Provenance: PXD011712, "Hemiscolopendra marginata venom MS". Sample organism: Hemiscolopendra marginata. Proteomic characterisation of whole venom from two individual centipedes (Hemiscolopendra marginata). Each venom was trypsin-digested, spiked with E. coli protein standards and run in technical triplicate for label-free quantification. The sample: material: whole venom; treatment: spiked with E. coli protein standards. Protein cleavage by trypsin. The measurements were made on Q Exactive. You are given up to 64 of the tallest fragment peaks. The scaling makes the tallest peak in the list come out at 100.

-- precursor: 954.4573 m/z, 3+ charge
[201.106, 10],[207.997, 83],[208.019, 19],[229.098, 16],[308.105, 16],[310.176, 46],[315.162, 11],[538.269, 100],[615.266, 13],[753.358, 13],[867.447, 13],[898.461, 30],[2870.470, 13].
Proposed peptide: KADDGQALVFC(+57.02)QYGTGGNILSQPMYK - 60%
Ions assigned: 310.176 -> y2, 538.269 -> y4, 753.358 -> y6, 315.162 -> b3, 615.266 -> b6, 898.461 -> b9, 201.106 -> internal PM-CO, 229.098 -> internal PM, 308.105 -> internal FC(+57.02)